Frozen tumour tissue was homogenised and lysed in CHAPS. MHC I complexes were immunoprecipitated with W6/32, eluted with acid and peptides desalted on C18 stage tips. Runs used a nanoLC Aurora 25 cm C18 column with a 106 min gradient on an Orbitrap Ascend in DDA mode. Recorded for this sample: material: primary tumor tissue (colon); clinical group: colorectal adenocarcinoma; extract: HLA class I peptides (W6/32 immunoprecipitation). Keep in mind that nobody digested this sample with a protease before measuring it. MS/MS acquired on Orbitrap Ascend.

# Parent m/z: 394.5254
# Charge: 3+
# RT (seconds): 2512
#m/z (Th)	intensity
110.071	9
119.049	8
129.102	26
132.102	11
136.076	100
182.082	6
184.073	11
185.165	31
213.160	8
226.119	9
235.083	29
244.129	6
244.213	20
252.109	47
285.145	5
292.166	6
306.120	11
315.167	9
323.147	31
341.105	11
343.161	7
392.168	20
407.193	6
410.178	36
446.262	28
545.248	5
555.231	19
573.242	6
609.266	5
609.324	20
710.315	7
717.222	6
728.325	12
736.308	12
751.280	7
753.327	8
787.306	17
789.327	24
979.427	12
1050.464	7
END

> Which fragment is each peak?
imm. Y at 136.076 | b_2 at 252.109 | b_4 at 410.178 | b_3 at 323.147 | b_2-NH3 at 235.083 | y_4 at 446.262 | y_5 at 609.324 | b_4-H2O at 392.168 | b_5-H2O at 555.231 | b_6 at 736.308 | b_8 at 979.427 | b_3-NH3 at 306.120 | y_1 at 132.102 | imm. H at 110.071 | KDA internal at 315.167 | b_9 at 1050.464 | YKD internal at 407.193 | YK internal at 292.166 | b_5 at 573.242 | KD internal at 244.129 | a_5 at 545.248

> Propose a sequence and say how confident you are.
NHASYYKDAL
P(correct): 0.99

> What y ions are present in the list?
y1, y4 and y5.

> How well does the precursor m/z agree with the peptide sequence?
The calculated m/z comes out at 394.5244, for an error of +2.6 ppm.

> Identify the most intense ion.
You are looking at imm. Y at m/z 136.076, which corresponds to the immonium ion of tyrosine.